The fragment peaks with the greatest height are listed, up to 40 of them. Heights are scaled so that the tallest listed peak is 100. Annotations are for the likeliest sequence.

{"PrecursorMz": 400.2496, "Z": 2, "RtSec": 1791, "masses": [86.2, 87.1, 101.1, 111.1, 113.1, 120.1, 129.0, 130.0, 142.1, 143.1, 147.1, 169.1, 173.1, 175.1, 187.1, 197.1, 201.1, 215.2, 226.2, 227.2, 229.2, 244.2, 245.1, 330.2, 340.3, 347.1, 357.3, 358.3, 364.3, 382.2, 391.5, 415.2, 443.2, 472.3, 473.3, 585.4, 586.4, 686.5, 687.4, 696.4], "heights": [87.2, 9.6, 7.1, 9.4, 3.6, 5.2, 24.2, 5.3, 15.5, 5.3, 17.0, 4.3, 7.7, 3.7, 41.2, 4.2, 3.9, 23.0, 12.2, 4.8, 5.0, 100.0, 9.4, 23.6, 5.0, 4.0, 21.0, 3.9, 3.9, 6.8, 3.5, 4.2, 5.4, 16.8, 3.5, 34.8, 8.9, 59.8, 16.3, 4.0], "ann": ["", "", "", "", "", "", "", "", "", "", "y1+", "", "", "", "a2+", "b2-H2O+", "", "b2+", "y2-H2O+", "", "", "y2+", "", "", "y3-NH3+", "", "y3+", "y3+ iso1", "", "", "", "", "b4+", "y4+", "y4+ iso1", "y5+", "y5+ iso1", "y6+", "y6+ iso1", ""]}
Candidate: ITIDLPK
ID confidence: 99%
Other contenders: none
Modified residues: none
Formula: C37H66N8O11
Monoisotopic mass: 798.4851 Da
Error: -0.6 ppm
Backbone bonds with an ion: 6 of 6
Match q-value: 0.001
From protein: GerMN domain-containing protein (Ccel_2460, B8I624)
Residues: 131-137
Observed mass: 798.485 Da
Order taken from the database: none

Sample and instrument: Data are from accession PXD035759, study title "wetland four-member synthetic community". Proteins were proteolysed with trypsin. Mass spectrometer: LTQ Orbitrap Elite. Fragmentation method: HCD. Fragments were measured at unit resolution, so match them within 0.5 m/z.